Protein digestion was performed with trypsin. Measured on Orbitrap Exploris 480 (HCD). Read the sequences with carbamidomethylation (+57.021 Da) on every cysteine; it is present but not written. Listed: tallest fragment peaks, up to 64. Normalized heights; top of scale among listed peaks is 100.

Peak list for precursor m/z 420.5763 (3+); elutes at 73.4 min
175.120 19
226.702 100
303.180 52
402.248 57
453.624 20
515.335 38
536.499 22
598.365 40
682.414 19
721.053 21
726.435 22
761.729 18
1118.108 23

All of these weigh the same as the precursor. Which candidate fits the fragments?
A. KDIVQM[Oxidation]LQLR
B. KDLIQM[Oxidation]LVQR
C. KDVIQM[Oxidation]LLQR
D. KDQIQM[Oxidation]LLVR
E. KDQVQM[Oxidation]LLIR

Best fit: B
Counting the matched b and y ions gives 1 for A, 5 for B, 2 for C, 1 for D and 1 for E.

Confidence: 0.99
Ions assigned:
m/z 175.120: y1 +R
m/z 303.180: y2 +Q
m/z 402.248: y3 +V
m/z 515.335: y4 +L
m/z 598.365: b5
m/z 726.435: y6-CH4SO